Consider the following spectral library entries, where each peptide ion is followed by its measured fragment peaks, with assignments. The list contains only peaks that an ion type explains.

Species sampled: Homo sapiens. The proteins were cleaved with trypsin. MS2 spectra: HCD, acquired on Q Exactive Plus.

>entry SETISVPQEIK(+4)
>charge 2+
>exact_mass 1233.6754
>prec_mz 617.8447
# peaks
133.127:17 (y1-H2O)
151.138:21 (y1)
189.087:53 (a2)
199.071:12 (b2-H2O)
217.082:88 (b2)
300.119:55 (b3-H2O)
318.131:42 (b3)
359.227:22 (y6^2)
413.201:13 (b4-H2O)
600.373:13 (y5-H2O)
804.478:100 (y7)
917.559:26 (y8)
1018.603:27 (y9)
Confidence: firm, 99%

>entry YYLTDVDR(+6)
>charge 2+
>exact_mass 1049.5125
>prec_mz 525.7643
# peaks
136.076:100 (imm(Y))
164.112:1 (y1-NH3)
181.139:18 (y1)
187.144:3 (internal-LT-CO)
197.129:10 (internal-LT-H2O)
215.139:4 (internal-LT)
217.083:2 (internal-TD)
249.160:3 (internal-YL-CO)
277.153:1 (internal-YL)
279.140:3 (y2-NH3)
296.164:2 (y2)
299.139:52 (a2)
327.134:11 (b2)
330.166:1 (internal-LTD)
378.208:1 (y3-NH3)
395.236:15 (y3)
493.235:2 (y4-NH3)
510.263:8 (y4)
611.310:29 (y5)
706.382:4 (y6-H2O)
724.394:55 (y6)
887.458:15 (y7)
Confidence: firm, 99%

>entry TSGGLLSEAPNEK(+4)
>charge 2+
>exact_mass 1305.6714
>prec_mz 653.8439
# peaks
145.061:4 (internal-SG)
151.138:5 (y1)
161.092:42 (a2)
171.077:9 (b2-H2O)
189.087:25 (b2)
201.124:3 (internal-LS)
202.083:10 (internal-SGG)
212.103:10 (internal-PN)
228.098:16 (b3-H2O)
228.135:15 (internal-GGL)
275.136:3 (a4)
280.180:6 (y2)
285.119:11 (b4-H2O)
303.130:27 (b4)
315.167:13 (internal-SGGL)
341.144:14 (internal-PNE)
388.220:25 (a5)
394.225:5 (y3)
398.204:19 (b5-H2O)
412.186:4 (internal-EAPN)
416.215:23 (b5)
473.263:6 (y4-H2O)
474.251:13 (y4-NH3)
491.277:91 (y4)
501.306:5 (a6)
511.288:9 (b6-H2O)
529.300:5 (b6)
544.301:4 (y5-H2O)
545.285:4 (y5-NH3)
562.314:44 (y5)
673.349:5 (y6-H2O)
691.358:23 (y6)
760.379:5 (y7-H2O)
778.389:100 (y7)
873.463:5 (y8-H2O)
891.473:74 (y8)
1004.554:10 (y9)
1061.581:10 (y10)
1118.601:33 (y11)
1205.630:5 (y12)
Confidence: firm, 99%